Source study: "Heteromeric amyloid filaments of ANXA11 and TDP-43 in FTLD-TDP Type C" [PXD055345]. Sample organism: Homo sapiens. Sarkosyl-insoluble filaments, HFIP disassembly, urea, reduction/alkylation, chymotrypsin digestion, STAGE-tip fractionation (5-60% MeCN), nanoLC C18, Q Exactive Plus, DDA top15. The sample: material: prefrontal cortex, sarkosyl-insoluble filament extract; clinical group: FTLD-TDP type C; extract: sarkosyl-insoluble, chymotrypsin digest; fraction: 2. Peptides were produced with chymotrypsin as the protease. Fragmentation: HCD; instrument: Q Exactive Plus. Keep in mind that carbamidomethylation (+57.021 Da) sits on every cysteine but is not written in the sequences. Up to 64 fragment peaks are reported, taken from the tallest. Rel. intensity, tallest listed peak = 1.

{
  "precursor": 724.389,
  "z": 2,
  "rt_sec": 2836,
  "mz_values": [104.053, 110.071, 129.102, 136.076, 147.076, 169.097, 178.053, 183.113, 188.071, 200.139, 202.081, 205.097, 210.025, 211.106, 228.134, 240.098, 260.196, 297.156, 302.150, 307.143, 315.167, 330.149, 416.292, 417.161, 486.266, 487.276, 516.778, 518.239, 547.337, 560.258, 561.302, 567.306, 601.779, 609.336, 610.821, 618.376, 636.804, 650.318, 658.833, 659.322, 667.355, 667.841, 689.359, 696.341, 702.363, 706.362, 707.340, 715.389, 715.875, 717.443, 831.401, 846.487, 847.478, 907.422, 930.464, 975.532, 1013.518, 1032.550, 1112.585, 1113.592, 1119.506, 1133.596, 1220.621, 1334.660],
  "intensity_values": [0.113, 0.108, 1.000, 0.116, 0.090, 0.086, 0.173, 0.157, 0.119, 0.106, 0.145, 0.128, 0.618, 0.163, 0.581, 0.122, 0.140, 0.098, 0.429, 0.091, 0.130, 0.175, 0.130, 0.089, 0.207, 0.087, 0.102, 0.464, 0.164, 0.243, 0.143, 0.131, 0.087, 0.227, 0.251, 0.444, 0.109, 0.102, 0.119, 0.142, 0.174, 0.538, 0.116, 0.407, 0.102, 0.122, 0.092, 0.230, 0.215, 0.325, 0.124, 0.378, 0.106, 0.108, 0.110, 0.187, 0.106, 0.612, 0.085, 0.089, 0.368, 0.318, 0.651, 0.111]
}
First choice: INSTGEEVAMRKL [highly likely, 90%]
Modified residues: none
Chemical formula: C60H106N18O21S
Share of listed intensity explained: 47%
From protein: Prelamin-A/C (LMNA, P02545)
Residues: 531-543
Precursor neutral mass: 1446.763 Da
Peaks accounted for: immonium M = 104.053, a2 = 200.139, internal-NS = 202.081, b2-NH3 = 211.106, b2 = 228.134, y2 = 260.196, b3-H2O = 297.156, b3 = 315.167, y3 = 416.292, internal-TGEE = 417.161, y9(2+) = 516.778, y4 = 547.337, y10(2+) = 567.306, y11(2+) = 610.821, y5 = 618.376, b12-NH3(2+) = 650.318, b12(2+) = 658.833, y12-NH3(2+) = 659.322, y12(2+) = 667.841, precursor-NH3(2+) = 715.875, y6 = 717.443, y7 = 846.487, y8 = 975.532, y9 = 1032.550, y10 = 1133.596, y11 = 1220.621, y12 = 1334.660